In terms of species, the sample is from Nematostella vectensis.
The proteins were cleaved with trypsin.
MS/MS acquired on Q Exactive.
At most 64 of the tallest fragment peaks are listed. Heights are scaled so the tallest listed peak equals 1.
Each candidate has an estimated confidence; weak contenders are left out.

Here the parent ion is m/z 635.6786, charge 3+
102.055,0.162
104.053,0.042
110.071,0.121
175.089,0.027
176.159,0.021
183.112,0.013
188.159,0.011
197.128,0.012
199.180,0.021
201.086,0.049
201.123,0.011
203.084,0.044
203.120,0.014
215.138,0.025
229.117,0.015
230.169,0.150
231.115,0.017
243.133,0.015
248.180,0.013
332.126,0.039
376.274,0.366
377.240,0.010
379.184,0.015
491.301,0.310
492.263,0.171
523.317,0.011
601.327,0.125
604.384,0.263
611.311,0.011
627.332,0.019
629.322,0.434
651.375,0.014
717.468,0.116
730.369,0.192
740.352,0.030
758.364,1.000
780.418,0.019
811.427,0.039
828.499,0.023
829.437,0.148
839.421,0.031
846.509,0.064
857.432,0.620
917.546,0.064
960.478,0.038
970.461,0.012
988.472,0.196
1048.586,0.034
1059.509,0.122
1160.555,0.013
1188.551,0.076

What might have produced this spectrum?
(+229.16)-FDHEVMAELLDK(+229.16) (0.99)

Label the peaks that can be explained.
- 102.055: imm(E)
- 104.053: imm(M)
- 110.071: imm(H)
- 175.089: int(MA-CO)
- 201.086: int(AE)
- 201.123: int(EV-CO)
- 203.084: int(MA)
- 203.120: int(VM-CO)
- 215.138: int(EL-CO)
- 229.117: int(EV)
- 230.169: tag ion
- 231.115: int(VM)
- 243.133: int(EL)
- 332.126: int(MAE)
- 376.274: y1
- 377.240: b1
- 491.301: y2
- 492.263: b2
- 601.327: a3
- 604.384: y3
- 611.311: b3-H2O
- 629.322: b3
- 717.468: y4
- 730.369: a4
- 740.352: b4-H2O
- 758.364: b4
- 828.499: y5-H2O
- 829.437: a5
- 839.421: b5-H2O
- 846.509: y5
- 857.432: b5
- 917.546: y6
- 960.478: a6
- 970.461: b6-H2O
- 988.472: b6
- 1048.586: y7
- 1059.509: b7
- 1160.555: a8
- 1188.551: b8

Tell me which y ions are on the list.
y1, y2, y3, y4, y5, y6 and y7.

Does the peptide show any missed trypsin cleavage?
The peptide contains none.

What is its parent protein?
Maestro heat-like repeat-containing protein family member 1 (NEMVEDRAFT_v1g89449, A7RPZ1), residues 21 to 32.

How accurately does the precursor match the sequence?
The theoretical value, m/z 635.6779, yields a relative error of +1.1 ppm.